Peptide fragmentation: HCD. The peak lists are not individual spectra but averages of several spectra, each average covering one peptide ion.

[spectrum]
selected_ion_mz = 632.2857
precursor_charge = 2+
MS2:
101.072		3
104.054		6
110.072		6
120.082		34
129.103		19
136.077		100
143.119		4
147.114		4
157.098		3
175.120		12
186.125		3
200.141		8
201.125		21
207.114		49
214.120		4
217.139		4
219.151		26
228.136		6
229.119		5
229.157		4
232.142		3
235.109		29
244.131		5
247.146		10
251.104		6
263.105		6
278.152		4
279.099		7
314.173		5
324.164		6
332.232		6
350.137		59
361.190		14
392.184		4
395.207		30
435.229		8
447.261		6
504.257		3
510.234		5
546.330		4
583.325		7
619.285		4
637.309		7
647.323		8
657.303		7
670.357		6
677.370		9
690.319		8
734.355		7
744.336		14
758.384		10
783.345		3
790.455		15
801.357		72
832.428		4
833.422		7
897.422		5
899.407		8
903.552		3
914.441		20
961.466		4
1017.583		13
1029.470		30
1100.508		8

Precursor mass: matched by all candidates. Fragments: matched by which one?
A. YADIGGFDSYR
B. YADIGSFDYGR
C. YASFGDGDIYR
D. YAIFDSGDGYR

The answer is B. b and y ions that find a matching peak: 8 for A, 12 for B, 4 for C and 6 for D.

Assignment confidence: confident
Peak assignments:
mz,ion
136.077,Y immonium
801.357,y7
350.137,b3
207.114,a2
120.082,F immonium
395.207,y3
1029.470,y9
235.109,b2
201.125,DI-28 internal
914.441,y8
744.336,y6
175.120,y1
1100.508,y10
279.099,DY internal
657.303,y5
263.105,FD internal
251.104,DY-28 internal
510.234,y4
897.422,y8-17
229.119,DI internal
783.345,y7-18
232.142,y2